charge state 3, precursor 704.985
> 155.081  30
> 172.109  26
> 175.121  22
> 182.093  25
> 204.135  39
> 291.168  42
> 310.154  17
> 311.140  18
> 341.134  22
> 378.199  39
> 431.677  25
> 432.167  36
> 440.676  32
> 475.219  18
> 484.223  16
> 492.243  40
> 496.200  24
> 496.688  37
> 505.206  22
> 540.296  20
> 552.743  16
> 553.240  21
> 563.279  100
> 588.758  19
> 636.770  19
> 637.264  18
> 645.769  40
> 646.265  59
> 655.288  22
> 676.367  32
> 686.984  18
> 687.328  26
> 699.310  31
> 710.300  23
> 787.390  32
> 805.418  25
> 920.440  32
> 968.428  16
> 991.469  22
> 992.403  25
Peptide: QAQQERDELADEIANSSGK with an aluminium ion in place of three protons (+23.958 Da) (unlocalised) (fairly high, 90%)
Protein: Myosin-9 (MYH9, P35579)
Residues: 1698-1716
Precursor neutral mass: 2111.933 Da
Peak identities: 172.109 -> a2, 182.093 -> b2-H2O, 204.135 -> y2, 291.168 -> y3, 310.154 -> b3-H2O, 311.140 -> b3-NH3, 378.199 -> y4, 431.677 -> b7-H2O^2, 432.167 -> b7-NH3^2, 440.676 -> b7^2, 475.219 -> y5-NH3, 492.243 -> y5, 496.200 -> b8-H2O^2, 496.688 -> b8-NH3^2, 505.206 -> b8^2, 552.743 -> b9-H2O^2, 553.240 -> b9-H2O^2 iso1, 563.279 -> y6, 588.758 -> b10-NH3^2, 645.769 -> b11-H2O^2, 646.265 -> b11-NH3^2, 676.367 -> y7, 699.310 -> p-NH3^3, 710.300 -> b12-H2O^2, 787.390 -> y8-H2O, 805.418 -> y8, 920.440 -> y9, 991.469 -> y10

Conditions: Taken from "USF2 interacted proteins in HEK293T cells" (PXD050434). Sample origin: Homo sapiens. Conditions of this sample: strain: HEK293T; material: cells; genotype: overexpression of GFP-USF2; treatment: GFP-Trap pull-down (bait GFP-USF2); extract: GFP-Trap eluate. Digestion was done with trypsin. Note that the data were acquired on Orbitrap Exploris 240 with HCD fragmentation.